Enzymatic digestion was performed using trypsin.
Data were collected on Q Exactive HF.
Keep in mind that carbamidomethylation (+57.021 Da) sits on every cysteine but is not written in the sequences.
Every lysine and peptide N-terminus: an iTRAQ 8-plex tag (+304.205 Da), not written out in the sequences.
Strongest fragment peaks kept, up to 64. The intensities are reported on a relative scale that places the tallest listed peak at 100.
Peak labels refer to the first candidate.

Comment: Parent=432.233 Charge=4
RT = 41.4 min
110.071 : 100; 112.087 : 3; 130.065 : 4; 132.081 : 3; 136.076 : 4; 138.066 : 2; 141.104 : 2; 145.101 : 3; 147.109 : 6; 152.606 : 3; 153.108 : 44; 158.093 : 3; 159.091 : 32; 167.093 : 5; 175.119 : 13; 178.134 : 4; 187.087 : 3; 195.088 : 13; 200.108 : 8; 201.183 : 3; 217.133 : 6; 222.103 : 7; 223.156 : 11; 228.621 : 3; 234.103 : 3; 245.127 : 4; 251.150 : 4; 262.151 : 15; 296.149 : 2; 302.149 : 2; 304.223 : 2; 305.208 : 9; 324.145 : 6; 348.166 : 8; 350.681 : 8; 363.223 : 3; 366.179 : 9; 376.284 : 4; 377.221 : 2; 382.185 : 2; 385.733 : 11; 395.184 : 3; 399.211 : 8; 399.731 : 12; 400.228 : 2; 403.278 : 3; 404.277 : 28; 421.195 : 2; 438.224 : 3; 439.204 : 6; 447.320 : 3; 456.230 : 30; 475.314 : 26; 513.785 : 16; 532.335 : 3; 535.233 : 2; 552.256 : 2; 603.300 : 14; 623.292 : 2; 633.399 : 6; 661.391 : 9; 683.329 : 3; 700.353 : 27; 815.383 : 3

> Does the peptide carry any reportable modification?
The answer is no.

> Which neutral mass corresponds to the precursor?
Neutral mass: 1724.903 Da; formula: (m/z − 1.00728) × 4.

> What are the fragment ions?
175.119: y1, 262.151: y2, 399.211: y3, 200.108: y3++, 456.230: y4, 228.621: y4++, 603.300: y5, 302.149: y5++, 700.353: y6, 350.681: y6++, 815.383: y7, 404.277: b1, 475.314: b2, 661.391: b3, 399.731: b4++, 513.785: b6++, 158.093: y1-NH3, 245.127: y2-NH3, 382.185: y3-NH3, 438.224: y4-H2O, 439.204: y4-NH3, 683.329: y6-NH3, 376.284: a1, 447.320: a2, 633.399: a3, 167.093: int. GH-CO, 195.088: int. GH, 223.156: int. HI-CO, 251.150: int. HI, 296.149: int. WH-CO, 324.145: int. WH, 366.179: int. HID, 395.184: int. AWH, 552.256: int. WHID, 110.071: H immonium, 112.087: R-NH3 immonium, 159.091: W immonium

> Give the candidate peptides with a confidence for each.
VAWHIDPFGHSR, 99%